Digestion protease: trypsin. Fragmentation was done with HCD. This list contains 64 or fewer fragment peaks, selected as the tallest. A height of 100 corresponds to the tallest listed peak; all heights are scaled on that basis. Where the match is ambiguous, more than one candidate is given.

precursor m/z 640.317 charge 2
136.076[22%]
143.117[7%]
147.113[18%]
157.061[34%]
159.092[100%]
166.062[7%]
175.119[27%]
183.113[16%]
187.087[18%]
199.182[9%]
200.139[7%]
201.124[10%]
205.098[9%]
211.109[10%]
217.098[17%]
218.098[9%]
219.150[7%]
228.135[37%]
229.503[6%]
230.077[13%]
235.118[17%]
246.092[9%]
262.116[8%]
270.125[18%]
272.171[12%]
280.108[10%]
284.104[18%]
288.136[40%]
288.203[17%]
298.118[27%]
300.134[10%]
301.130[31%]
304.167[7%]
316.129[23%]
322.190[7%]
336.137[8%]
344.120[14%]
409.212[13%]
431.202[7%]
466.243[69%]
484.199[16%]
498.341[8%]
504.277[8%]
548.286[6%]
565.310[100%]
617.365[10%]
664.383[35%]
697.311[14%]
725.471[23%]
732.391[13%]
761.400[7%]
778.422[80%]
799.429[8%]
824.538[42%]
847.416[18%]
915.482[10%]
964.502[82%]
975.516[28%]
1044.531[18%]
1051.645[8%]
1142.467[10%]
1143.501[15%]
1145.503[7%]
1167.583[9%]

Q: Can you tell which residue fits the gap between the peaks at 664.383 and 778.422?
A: The spacing of 114.039 matches asparagine (N), whose residue mass is 114.043.

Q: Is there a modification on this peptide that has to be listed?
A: Nope.

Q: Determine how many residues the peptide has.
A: The peptide is 10 residues long.

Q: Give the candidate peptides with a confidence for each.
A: EWWNVVGSFR (0.99)

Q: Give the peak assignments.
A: 159.092 imm(W) | 175.119 y1 | 288.136 a2 | 298.118 b2-H2O | 301.130 WN internal | 316.129 b2 | 322.190 y2 | 466.243 y4 | 484.199 b3-H2O | 548.286 y5-NH3 | 565.310 y5 | 664.383 y6 | 697.311 b5-H2O | 761.400 y7-NH3 | 778.422 y7 | 964.502 y8
Probable second peptide in the scan: NDNIVNILLPR (2+), giving 230.077 b2 | 272.171 y2 | 344.120 b3 | 498.341 y4 | 725.471 y6 | 824.538 y7